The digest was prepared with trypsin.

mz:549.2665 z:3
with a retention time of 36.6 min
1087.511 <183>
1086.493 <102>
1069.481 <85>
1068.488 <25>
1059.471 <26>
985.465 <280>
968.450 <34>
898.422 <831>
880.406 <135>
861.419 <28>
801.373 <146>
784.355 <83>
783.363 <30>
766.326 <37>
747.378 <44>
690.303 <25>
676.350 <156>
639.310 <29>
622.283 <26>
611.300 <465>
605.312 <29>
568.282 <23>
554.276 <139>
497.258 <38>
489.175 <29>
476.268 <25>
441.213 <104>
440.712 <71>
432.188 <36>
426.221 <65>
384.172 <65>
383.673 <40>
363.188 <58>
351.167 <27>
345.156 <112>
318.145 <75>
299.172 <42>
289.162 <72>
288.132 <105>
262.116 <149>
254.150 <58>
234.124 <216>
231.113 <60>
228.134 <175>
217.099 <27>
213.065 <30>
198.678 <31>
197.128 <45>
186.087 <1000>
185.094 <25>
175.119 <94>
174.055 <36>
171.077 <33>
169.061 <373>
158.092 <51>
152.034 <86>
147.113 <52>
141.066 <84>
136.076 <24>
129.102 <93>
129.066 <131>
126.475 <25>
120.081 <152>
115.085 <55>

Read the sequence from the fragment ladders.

The precursor at m/z 549.2665, charge 3+, has a neutral mass of 1644.778 Da.

The y series goes from the C-terminus, and its starting value is water plus a proton (19.018):
y1 175.119: +156.101 = R
y2 289.162: +114.043 = N
y3 426.221: +137.059 = H
y4 497.258: +71.037 = A
y5 554.276: +57.018 = G
y6 611.300: +57.024 = G
y7 801.373: +190.073 = W(+3.99)
y8 898.422: +97.049 = P
y9 985.465: +87.043 = S
Spacing between the final y ion and MH+: 660.32 = a stretch of undetermined residues

b series (read from the N-terminus; start 1.007, a proton):
b2 186.087: +185.080 = a gap consistent with A + N, or G + Q
b3 299.172: +113.085 = L/I

Joining the ladders at b 299.172 and y 985.465: 362.16 = a stretch of undetermined residues

That gives [185.080 Da]L[362.16 Da]SPW(+3.99)GGAHNR; these steps do not settle the rest. Leu and Ile weigh the same, so both are written L.

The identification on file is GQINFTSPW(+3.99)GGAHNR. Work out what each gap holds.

GQ weighs 185.080, for the gap of 185.080.
NFT weighs 362.159, for the gap of 362.16.
Total: 1644.776 Da calculated, 1644.778 Da from the precursor.

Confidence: 90%
Fragment assignments: b2 186.087, y8 898.422, y6 611.300, b2-NH3 169.061, y9 985.465, internal IN 228.134, F immonium 120.081, y7 801.373, y5 554.276, internal GA 129.066, internal PW(+3.99)G 345.156, internal PW(+3.99) 288.132, y1 175.119, y10-NH3 1069.481, y7-NH3 784.355, y2 289.162, y3 426.221, a2 158.092, b3 299.172, y4 497.258, internal SPW(+3.99)G 432.188, y10-H2O 1068.488, internal SP 185.094